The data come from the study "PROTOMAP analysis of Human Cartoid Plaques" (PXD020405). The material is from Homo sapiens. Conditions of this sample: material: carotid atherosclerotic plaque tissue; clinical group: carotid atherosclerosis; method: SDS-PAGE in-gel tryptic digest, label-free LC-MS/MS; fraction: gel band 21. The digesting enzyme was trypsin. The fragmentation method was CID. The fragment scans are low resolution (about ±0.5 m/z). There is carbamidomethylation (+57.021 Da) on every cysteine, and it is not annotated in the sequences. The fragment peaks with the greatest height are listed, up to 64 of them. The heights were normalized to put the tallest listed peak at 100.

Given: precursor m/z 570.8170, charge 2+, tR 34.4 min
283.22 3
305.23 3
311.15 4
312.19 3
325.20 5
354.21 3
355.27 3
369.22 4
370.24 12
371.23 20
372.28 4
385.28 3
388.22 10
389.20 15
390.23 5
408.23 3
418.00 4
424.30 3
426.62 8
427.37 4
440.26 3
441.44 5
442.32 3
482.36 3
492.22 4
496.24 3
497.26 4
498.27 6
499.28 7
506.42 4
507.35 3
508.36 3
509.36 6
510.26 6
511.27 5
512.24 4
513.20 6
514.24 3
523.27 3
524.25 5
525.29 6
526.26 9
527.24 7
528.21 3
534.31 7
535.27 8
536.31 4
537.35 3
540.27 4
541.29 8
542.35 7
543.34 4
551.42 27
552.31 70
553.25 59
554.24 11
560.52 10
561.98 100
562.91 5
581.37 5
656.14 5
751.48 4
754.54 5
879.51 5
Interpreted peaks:
b3-H2O: 371.23
b3: 389.20
b4-H2O: 499.28
y4-H2O: 509.36
parent-H2O^2: 561.98
b6: 751.48
b7: 879.51
Interpretation: YPQKPHKSR
Confidence in the match: 0.95
Other contenders: n/a
Modified residues: none
Monoisotopic mass: 1139.6200 Da
Precursor mass error: -0.5 ppm
Cleavages seen: 3 of 8
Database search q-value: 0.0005
Protein's organism: Homo sapiens